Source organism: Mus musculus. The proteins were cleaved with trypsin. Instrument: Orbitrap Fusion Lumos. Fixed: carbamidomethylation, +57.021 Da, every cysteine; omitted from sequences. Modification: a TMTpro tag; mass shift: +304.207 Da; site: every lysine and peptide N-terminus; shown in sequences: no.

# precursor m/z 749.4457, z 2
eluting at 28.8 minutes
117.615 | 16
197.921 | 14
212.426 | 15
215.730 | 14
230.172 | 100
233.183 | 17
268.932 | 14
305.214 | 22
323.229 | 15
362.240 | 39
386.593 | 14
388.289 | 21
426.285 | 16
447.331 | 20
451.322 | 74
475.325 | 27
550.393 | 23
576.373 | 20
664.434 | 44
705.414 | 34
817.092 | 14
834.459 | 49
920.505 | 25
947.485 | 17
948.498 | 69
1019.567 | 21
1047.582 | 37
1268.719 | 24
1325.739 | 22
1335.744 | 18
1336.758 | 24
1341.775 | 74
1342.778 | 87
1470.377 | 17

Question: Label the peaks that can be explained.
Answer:
451.322,y1+
948.498,b6+
834.459,b5+
664.434,y3+
362.240,b1+
1047.582,b7+
705.414,b4+
475.325,b2+
920.505,a6+
550.393,y2+
305.214,cleaved tag
576.373,b3+
447.331,a2+

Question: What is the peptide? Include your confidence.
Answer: GLTEENVK - near certain

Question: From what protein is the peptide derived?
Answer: Short transient receptor potential channel 4 (Trpc4, Q9QUQ5), residues 730 to 737; the same sequence is also encoded elsewhere (other genes: 1).

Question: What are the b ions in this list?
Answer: b1, b2, b3, b4, b5, b6 and b7.

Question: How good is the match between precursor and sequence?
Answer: Expected m/z 749.4421; deviation +4.9 ppm.

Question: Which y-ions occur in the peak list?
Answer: y1, y2 and y3.